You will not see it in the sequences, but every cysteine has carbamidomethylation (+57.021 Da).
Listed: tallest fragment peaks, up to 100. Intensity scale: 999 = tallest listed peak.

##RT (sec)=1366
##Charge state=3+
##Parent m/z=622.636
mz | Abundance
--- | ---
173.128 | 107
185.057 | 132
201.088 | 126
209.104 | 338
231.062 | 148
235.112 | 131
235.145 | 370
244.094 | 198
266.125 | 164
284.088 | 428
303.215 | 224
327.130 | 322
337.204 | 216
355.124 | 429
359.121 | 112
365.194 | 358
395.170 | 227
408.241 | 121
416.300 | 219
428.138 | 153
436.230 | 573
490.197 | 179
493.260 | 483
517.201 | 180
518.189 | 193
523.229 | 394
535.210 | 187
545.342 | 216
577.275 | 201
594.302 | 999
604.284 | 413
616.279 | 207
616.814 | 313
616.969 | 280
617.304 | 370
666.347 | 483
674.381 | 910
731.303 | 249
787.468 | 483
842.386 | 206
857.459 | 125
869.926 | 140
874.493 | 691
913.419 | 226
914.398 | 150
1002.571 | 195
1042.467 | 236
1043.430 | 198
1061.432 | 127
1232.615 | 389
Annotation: 303.215 y2 +RK, 416.300 y3 +I, 545.342 y4 +E, 674.381 y5 +E, 787.468 y6 +I, 874.493 y7 +S, 1002.571 y8 +Q, 1232.615 y10 +DD, 616.814 y10 2+, 666.347 y11 2+ +V, 535.210 b5, 284.088 b3-NH3, 355.124 b4-NH3, 517.201 b5-H2O, 518.189 b5-NH3, 616.279 b6-H2O, 731.303 b7-H2O, 1061.432 b10-H2O, 231.062 int DD, 244.094 int DQ, 359.121 int DDQ
Leading candidate: QGDAYVDDQSIEEIRK (almost certain)
Molecular formula: C78H124N22O31
Share of listed intensity explained: 45%
Neutral mass: 1864.886 Da

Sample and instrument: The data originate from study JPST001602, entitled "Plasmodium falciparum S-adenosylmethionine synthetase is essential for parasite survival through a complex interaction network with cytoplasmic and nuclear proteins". Sample conditions: organism: Plasmodium falciparum; strain: NF54; extract: streptavidin pull-down of biotinylated proteins; method: nanoLC-MS/MS Orbitrap Exploris 480 DDA positive mode. The digest was prepared with trypsin. Precursors were fragmented using HCD.